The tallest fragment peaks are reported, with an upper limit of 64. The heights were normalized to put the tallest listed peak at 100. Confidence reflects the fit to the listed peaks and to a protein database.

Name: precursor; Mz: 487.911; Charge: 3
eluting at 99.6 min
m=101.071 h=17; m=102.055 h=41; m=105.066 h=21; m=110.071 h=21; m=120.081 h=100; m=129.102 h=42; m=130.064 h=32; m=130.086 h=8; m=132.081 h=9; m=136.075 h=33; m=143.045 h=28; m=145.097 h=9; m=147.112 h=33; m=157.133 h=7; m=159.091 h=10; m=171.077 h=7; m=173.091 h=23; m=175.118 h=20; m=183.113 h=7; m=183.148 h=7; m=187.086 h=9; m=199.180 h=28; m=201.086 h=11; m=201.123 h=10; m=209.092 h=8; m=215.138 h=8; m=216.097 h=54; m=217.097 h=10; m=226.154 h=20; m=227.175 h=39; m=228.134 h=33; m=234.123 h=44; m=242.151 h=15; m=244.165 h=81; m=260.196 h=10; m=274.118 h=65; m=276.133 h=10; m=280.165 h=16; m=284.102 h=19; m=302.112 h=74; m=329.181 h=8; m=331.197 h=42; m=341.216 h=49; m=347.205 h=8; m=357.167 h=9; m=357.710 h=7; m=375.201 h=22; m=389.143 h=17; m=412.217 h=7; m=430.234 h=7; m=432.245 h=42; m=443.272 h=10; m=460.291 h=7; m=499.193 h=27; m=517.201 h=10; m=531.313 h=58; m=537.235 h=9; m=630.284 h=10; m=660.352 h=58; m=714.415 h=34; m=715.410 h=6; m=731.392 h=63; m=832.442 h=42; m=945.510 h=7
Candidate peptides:
1. DWSQITAEVTSPK 0.99
Mods: none | Elemental formula: C64H100N16O23 | Bond coverage: 11 of 12 | Precursor neutral mass: 1460.711 Da | Order not fixed by the main ion series: D1-W2
Assignments:
m/z 101.071: Q immonium
m/z 102.055: E immonium
m/z 129.102: y1-H2O
m/z 130.086: y1-NH3
m/z 145.097: int. TA-CO
m/z 147.112: y1
m/z 159.091: W immonium
m/z 173.091: int. TA
m/z 183.113: int. VT-H2O
m/z 201.086: int. AE
m/z 201.123: int. VT
m/z 215.138: int. IT
m/z 216.097: int. SQ
m/z 226.154: y2-H2O
m/z 242.151: int. QI
m/z 244.165: y2
m/z 274.118: a2
m/z 284.102: b2-H2O
m/z 302.112: b2
m/z 329.181: int. SQI
m/z 331.197: y3
m/z 389.143: b3
m/z 432.245: y4
m/z 499.193: b4-H2O
m/z 517.201: b4
m/z 531.313: y5
m/z 630.284: b5
m/z 660.352: y6
m/z 731.392: y7
m/z 832.442: y8
m/z 945.510: y9

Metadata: Source organism: Homo sapiens. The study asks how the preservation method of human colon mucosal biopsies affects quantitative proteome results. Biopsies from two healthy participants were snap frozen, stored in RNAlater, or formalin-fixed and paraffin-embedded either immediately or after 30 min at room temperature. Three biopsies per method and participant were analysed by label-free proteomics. The sample was digested using trypsin. Fragmentation was carried out by HCD.